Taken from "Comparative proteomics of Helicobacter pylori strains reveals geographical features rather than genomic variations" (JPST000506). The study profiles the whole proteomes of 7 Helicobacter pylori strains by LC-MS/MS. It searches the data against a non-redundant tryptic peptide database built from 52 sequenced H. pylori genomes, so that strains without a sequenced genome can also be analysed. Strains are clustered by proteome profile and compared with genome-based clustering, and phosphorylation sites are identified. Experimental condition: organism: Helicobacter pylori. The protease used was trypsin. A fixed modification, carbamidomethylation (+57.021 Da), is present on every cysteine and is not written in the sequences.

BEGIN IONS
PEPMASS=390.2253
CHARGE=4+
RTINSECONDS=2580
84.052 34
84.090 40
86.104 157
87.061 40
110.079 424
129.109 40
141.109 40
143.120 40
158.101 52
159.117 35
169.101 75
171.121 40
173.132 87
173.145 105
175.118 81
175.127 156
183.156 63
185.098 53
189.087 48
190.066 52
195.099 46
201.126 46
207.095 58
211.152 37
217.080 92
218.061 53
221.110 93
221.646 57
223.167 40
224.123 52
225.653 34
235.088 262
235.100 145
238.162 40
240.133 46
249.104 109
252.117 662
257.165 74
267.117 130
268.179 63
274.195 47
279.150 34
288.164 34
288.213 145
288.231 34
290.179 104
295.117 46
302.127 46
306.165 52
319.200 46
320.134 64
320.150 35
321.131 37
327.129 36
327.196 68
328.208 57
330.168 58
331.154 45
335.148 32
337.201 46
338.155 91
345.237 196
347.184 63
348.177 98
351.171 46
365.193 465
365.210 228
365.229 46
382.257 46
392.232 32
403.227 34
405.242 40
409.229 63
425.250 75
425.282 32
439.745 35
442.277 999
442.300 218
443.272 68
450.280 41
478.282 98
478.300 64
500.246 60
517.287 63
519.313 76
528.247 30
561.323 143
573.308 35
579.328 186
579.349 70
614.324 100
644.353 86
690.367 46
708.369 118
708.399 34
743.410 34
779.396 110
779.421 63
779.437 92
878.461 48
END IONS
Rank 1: NHIITTVAEHPAVR, 0.99
Explained intensity: 29%
Backbone bonds with an ion: 8 of 13
Protein: Cysteine desulfurase IscS (iscS, Q9ZML2)
Protein's organism: Helicobacter pylori
Observed mass: 1556.872 Da
Annotation:
- y1, 175.12
- y4 2+, 221.65
- y2-NH3, 257.17
- a3, 337.20
- b3-H2O, 347.18
- b3, 365.19
- y4-NH3, 425.25
- y8 2+, 439.75
- y4, 442.28
- a4, 450.28
- b4, 478.28
- b5-H2O, 561.32
- b5, 579.33
- y6-H2O, 690.37
- y6, 708.37
- y7, 779.42
- b7, 779.44